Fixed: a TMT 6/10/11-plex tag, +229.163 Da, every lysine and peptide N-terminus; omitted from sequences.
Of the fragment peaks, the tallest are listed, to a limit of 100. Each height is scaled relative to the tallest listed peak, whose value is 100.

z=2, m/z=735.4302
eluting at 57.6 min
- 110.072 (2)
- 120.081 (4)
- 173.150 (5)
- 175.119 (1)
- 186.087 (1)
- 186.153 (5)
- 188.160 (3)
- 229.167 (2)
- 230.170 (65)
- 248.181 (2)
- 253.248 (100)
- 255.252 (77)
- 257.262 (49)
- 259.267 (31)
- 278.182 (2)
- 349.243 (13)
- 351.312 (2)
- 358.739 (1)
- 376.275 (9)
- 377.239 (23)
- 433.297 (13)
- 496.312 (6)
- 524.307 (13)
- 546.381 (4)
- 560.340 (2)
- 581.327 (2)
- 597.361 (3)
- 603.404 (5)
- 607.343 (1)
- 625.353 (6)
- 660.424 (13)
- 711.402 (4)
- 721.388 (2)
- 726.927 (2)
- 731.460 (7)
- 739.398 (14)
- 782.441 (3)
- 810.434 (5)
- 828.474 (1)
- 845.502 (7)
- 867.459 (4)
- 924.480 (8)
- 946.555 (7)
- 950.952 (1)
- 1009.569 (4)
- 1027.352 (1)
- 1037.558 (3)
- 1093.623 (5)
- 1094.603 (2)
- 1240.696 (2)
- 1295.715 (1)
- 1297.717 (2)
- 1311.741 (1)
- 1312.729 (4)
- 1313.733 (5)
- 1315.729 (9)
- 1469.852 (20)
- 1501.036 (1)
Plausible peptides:
  FFTNAGGLGK | 0.99
Mods: only the fixed ones
Molecular formula: C63[13C]8H110N14[15N]2O17
Error: +1.0 ppm
Cleavages seen: 9 of 9
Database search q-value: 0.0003
Source protein: phosphoglucomutase (alpha-D-glucose-1,6-bisphosphate-dependent) (KIW84_064953, A0A9D5A9R0)
Location: 221-230
Species: Pisum sativum
Stretches of unproven order: none
Annotated peaks: [(230.170, "tag ion"), (377.239, "b1"), (1469.852, "p"), (739.398, "b4"), (349.243, "a1"), (524.307, "b2"), (660.424, "y5"), (433.297, "y2"), (376.275, "y1"), (924.480, "b7"), (731.460, "y6"), (946.555, "y8"), (845.502, "y7"), (625.353, "b3"), (496.312, "a2"), (810.434, "b5"), (603.404, "y4"), (1093.623, "y9"), (1009.569, "a8"), (867.459, "b6"), (120.081, "imm. F"), (546.381, "y3"), (711.402, "a4"), (597.361, "a3"), (1037.558, "b8"), (782.441, "a5"), (721.388, "b4-H2O"), (607.343, "b3-H2O"), (186.087, "internal AGG"), (828.474, "y7-NH3")]

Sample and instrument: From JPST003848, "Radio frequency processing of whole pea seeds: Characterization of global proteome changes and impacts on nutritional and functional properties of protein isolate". The analysed material came from Lathyrus oleraceus subsp. oleraceus. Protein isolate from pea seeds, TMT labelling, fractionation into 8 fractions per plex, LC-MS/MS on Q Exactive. Sample details: material: seed protein isolate. The protein sample was treated with trypsin for digestion. Data acquired on Q Exactive.